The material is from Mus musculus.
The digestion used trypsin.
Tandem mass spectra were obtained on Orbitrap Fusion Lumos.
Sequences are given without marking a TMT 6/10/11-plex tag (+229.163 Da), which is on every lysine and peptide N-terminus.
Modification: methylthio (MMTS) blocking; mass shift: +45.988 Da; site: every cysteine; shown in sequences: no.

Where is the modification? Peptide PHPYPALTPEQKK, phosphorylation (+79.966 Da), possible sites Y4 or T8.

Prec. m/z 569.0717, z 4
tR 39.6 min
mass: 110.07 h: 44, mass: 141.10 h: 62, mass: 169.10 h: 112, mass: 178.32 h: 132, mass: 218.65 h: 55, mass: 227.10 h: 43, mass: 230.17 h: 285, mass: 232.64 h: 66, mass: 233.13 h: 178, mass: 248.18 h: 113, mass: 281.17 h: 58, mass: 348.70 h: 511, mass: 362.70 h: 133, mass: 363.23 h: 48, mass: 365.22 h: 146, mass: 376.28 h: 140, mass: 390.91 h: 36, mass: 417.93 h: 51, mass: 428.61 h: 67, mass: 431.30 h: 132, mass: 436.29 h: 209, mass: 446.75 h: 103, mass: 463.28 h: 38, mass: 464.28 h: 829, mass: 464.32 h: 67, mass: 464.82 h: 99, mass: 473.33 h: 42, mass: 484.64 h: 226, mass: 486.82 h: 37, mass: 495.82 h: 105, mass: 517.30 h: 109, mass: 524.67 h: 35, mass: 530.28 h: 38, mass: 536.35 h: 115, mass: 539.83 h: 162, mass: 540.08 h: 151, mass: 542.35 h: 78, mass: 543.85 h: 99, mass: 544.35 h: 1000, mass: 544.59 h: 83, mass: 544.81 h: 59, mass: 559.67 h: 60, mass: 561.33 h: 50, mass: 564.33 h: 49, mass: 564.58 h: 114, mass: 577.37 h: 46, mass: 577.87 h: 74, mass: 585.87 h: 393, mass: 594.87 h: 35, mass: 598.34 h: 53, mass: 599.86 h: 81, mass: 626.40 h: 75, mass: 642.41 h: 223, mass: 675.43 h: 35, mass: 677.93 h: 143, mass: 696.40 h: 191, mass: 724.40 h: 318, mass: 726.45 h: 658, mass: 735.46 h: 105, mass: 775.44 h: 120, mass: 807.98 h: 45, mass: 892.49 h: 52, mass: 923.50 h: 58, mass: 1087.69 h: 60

PHPYPALT[Phospho]PEQKK, modified at T8. b4^2+ at 362.70, b4 at 724.40 and y9^2+ at 775.44 can be explained by T8 but not by Y4.

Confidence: 0.99
What each peak is:
ion	m/z
imm. H	110.07
internal-PA-CO	141.10
internal-PA	169.10
internal-PE	227.10
whole tag	230.17
b2^2+	232.64
b3^2+	281.17
b4^2+	362.70
y5^3+	363.23
y1	376.28
y3^2+	431.30
a2	436.29
b6^2+	446.75
b2	464.28
y4-H2O^2+	486.82
y4^2+	495.82
y9^3+	517.30
y5^2+	544.35
b8-H3PO4^2+	544.81
b3	561.33
y6-H3PO4^2+	585.87
y7-H3PO4^2+	642.41
y8-H3PO4^2+	677.93
a4	696.40
b4	724.40
y9-H3PO4^2+	726.45
y9^2+	775.44
y10-H3PO4^2+	807.98
b6	892.49
y5	1087.69